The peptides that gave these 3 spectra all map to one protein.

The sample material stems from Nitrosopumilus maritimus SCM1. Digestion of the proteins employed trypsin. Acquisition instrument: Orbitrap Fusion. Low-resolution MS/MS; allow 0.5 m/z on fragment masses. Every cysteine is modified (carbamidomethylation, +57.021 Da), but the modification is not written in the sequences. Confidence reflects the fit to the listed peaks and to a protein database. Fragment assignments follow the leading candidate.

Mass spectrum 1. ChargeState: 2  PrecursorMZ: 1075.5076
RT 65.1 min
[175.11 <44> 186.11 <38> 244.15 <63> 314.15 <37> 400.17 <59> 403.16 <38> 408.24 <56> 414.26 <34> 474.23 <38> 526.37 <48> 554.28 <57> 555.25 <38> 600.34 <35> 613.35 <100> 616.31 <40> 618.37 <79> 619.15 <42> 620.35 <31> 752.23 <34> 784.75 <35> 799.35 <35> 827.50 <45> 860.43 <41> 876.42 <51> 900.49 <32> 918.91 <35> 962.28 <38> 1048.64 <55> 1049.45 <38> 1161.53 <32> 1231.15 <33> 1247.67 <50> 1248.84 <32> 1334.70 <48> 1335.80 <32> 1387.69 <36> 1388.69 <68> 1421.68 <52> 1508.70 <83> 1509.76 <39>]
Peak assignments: 175.11 = y1; 526.37 = y4; 613.35 = y5; 827.50 = y7; 1247.67 = y11; 1334.70 = y12; 1421.68 = y13; 1508.70 = y14; 962.28 = y18++; 400.17 = b4; 799.35 = b8-NH3; 1248.84 = y11 iso1; 1335.80 = y12 iso1; 1509.76 = y14 iso1
Assignment: INGDIESSSGFDTTISFFGR
Conf.: confident, 99%

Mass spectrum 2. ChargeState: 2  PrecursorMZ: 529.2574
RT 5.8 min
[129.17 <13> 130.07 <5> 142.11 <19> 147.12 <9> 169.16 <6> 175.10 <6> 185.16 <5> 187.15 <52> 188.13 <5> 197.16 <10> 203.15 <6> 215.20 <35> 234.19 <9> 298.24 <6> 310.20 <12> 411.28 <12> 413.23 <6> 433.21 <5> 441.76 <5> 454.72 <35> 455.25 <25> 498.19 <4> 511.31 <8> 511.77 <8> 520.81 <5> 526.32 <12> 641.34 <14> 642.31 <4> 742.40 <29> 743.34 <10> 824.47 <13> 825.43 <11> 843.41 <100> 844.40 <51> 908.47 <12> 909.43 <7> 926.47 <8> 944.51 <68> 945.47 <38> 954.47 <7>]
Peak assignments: 147.12 = y1; 310.20 = y2; 411.28 = y3; 526.32 = y4; 641.34 = y5; 742.40 = y6; 843.41 = y7; 944.51 = y8; 215.20 = b2; 129.17 = y1-H2O; 413.23 = y7-H2O++; 926.47 = y8-H2O; 197.16 = b2-H2O; 298.24 = b3-H2O; 187.15 = a2; 642.31 = y5 iso1; 743.34 = y6 iso1; 844.40 = y7 iso1; 945.47 = y8 iso1
Assignment: ITTTDDTYK
Conf.: confident, 99%

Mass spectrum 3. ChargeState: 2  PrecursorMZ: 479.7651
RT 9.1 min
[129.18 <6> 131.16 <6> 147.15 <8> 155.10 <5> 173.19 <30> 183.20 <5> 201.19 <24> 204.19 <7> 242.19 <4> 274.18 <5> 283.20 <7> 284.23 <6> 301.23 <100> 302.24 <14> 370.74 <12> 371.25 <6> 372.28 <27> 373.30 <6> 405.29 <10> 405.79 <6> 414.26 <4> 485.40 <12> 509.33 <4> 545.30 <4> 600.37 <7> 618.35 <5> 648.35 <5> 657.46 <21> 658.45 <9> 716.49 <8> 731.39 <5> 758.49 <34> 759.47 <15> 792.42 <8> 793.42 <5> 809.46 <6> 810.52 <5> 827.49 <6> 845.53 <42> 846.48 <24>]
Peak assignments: 147.15 = y1; 204.19 = y2; 301.23 = y3; 372.28 = y4; 485.40 = y5; 600.37 = y6; 657.46 = y7; 758.49 = y8; 845.53 = y9; 201.19 = b2; 302.24 = b3; 658.45 = b7; 129.18 = y1-H2O; 283.20 = y3-H2O; 370.74 = y8-H2O++; 827.49 = y9-H2O; 183.20 = b2-H2O; 173.19 = a2; 274.18 = a3; 373.30 = y4 iso1; 759.47 = y8 iso1; 846.48 = y9 iso1
Assignment: ISTGDIAPGK
Conf.: confident, 99%

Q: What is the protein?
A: Blue (type 1) copper domain-containing protein (Nmar_0004, A9A4Z5).

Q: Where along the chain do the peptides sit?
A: INGDIESSSGFDTTISFFGR (99-118), ITTTDDTYK (135-143), ISTGDIAPGK (244-253).

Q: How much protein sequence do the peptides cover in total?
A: That is 39 of 298 residues, so 13%.